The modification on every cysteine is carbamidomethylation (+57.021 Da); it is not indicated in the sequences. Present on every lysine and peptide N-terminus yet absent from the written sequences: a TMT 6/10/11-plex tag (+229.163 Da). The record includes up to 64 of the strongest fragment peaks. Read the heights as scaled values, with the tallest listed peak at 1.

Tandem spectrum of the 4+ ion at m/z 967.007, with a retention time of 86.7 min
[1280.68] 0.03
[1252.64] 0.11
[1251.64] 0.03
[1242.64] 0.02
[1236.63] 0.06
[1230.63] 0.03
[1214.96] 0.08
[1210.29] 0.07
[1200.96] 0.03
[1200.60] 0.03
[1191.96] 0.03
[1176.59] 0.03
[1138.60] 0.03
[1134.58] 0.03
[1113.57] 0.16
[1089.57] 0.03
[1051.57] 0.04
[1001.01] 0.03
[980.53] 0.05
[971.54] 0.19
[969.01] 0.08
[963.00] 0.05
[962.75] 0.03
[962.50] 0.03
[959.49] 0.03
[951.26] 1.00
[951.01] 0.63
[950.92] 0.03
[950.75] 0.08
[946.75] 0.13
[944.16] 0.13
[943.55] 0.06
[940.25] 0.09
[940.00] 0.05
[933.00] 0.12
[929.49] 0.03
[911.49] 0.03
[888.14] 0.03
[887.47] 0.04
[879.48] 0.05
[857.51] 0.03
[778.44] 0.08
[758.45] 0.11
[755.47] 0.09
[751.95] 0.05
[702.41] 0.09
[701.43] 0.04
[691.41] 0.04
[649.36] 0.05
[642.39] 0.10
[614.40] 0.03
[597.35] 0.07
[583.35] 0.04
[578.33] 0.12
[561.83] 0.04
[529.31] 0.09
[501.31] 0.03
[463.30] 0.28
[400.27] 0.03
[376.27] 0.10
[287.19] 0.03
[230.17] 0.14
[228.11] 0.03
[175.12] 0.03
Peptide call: GLEILTDM[+15.9949]SRPVQLSDRETLLNSATTSLN[+0.9840]SK - good
Calculated mass: 3864.0556 Da
Cleavages seen: 18 of 30
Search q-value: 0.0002
Protein match: T-complex protein 1 subunit delta (Cct4, P80315)
Protein positions: 144-174
Organism: Mus musculus
Order not fixed by the main ion series: T6-D7, M8-S9, R10-D16, R17-L21
Labelled peaks:
[1280.68] 0.03 (unassigned)
[1252.64] 0.11 (y(10))
[1251.64] 0.03 (unassigned)
[1242.64] 0.02 (unassigned)
[1236.63] 0.06 (unassigned)
[1230.63] 0.03 (unassigned)
[1214.96] 0.08 (unassigned)
[1210.29] 0.07 (unassigned)
[1200.96] 0.03 (unassigned)
[1200.60] 0.03 (unassigned)
[1191.96] 0.03 (unassigned)
[1176.59] 0.03 (unassigned)
[1138.60] 0.03 (y(9))
[1134.58] 0.03 (b(18)-H2O(2+))
[1113.57] 0.16 (unassigned)
[1089.57] 0.03 (unassigned)
[1051.57] 0.04 (y(8))
[1001.01] 0.03 (b(16)(2+))
[980.53] 0.05 (y(7))
[971.54] 0.19 (b(7))
[969.01] 0.08 (unassigned)
[963.00] 0.05 (prec-NH3(4+)+i)
[962.75] 0.03 (prec-NH3(4+))
[962.50] 0.03 (b(24)(3+))
[959.49] 0.03 (unassigned)
[951.26] 1.00 (prec-CH4SO(4+)+i)
[951.01] 0.63 (prec-CH4SO(4+))
[950.92] 0.03 (unassigned)
[950.75] 0.08 (unassigned)
[946.75] 0.13 (unassigned)
[944.16] 0.13 (unassigned)
[943.55] 0.06 (a(7))
[940.25] 0.09 (unassigned)
[940.00] 0.05 (unassigned)
[933.00] 0.12 (y(15)(2+))
[929.49] 0.03 (unassigned)
[911.49] 0.03 (unassigned)
[888.14] 0.03 (unassigned)
[887.47] 0.04 (y(22)(3+))
[879.48] 0.05 (y(6))
[857.51] 0.03 (unassigned)
[778.44] 0.08 (y(5))
[758.45] 0.11 (unassigned)
[755.47] 0.09 (b(5))
[751.95] 0.05 (unassigned)
[702.41] 0.09 (unassigned)
[701.43] 0.04 (unassigned)
[691.41] 0.04 (y(4))
[649.36] 0.05 (unassigned)
[642.39] 0.10 (b(4))
[614.40] 0.03 (a(4))
[597.35] 0.07 (unassigned)
[583.35] 0.04 (unassigned)
[578.33] 0.12 (y(3))
[561.83] 0.04 (unassigned)
[529.31] 0.09 (b(3))
[501.31] 0.03 (a(3))
[463.30] 0.28 (y(2))
[400.27] 0.03 (b(2))
[376.27] 0.10 (y(1))
[287.19] 0.03 (b(1))
[230.17] 0.14 (intact tag)
[228.11] 0.03 (unassigned)
[175.12] 0.03 (unassigned)

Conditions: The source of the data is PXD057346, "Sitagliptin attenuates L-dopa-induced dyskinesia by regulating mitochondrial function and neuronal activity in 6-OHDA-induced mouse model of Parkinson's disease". The sample was prepared from Mus musculus. Digestion protease: trypsin. How were the spectra acquired? On Orbitrap Exploris 240, using HCD.